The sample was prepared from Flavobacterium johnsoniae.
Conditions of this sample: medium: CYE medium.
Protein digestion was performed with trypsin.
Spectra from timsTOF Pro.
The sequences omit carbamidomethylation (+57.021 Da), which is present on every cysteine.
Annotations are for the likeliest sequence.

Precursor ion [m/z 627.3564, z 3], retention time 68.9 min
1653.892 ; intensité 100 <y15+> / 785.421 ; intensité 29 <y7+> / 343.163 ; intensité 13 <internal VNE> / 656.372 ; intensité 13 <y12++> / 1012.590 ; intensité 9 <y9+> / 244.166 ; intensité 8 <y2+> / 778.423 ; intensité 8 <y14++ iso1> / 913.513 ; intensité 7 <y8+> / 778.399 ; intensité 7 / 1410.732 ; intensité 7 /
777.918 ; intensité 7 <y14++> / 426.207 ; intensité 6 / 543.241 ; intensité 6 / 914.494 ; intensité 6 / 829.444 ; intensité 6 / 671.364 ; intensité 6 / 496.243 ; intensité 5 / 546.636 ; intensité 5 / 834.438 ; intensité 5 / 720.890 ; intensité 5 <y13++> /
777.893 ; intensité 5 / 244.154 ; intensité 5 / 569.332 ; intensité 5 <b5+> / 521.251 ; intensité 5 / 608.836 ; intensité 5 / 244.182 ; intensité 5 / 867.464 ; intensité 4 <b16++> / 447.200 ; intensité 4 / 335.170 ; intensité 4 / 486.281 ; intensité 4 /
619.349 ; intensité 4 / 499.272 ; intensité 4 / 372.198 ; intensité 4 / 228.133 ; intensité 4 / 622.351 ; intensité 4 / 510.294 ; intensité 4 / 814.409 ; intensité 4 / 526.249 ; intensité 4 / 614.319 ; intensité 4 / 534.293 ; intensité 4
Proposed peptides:
1) LIVNEVEAVKPMAELPK (secure, 99%)
Calculated monoisotopic mass: 1879.0489 Da | Mass error: -0.8 ppm | Intensity explained: 61% | Backbone bonds with an ion: 9 of 16 | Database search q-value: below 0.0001 | Species: Flavobacterium johnsoniae | Order not fixed by the main ion series: V6-A8, P11-L15